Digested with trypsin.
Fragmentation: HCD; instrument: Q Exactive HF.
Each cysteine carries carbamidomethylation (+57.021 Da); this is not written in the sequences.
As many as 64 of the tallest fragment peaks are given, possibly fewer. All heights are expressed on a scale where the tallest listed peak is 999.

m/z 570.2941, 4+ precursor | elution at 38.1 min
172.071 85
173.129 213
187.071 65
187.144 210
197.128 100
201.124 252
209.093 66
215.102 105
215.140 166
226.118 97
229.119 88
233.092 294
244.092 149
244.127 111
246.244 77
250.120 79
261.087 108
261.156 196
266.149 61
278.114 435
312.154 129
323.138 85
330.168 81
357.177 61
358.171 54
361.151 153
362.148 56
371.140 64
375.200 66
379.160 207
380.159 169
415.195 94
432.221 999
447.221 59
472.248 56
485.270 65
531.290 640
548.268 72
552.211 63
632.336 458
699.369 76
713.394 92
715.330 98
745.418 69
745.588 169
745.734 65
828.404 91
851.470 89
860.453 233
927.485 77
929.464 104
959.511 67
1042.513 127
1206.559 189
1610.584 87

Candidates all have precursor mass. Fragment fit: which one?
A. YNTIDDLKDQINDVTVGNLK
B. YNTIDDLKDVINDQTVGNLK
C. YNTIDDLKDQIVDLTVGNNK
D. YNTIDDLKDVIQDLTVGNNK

The answer is C. Ion types: b and y; matched: 4 for A, 2 for B, 12 for C and 10 for D.

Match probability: 99%
Matched peaks:
172.071  GN internal
173.129  TV-CO internal
187.144  TI-CO internal
197.128  TI-H2O internal
201.124  TV internal
215.102  VD internal
215.140  TI internal
229.119  ID internal
244.092  DQ internal
244.127  y2-NH3
250.120  a2
261.087  b2-NH3
261.156  y2
266.149  y5++
278.114  b2
312.154  TID-H2O internal
330.168  TID internal
357.177  DQI internal
358.171  y3-NH3
361.151  b3-H2O
375.200  y3
379.160  b3
415.195  y4-NH3
432.221  y4
485.270  LKDQ internal
531.290  y5
632.336  y6
713.394  y13-H2O++
745.418  y7
860.453  y8
959.511  y9
1206.559  b10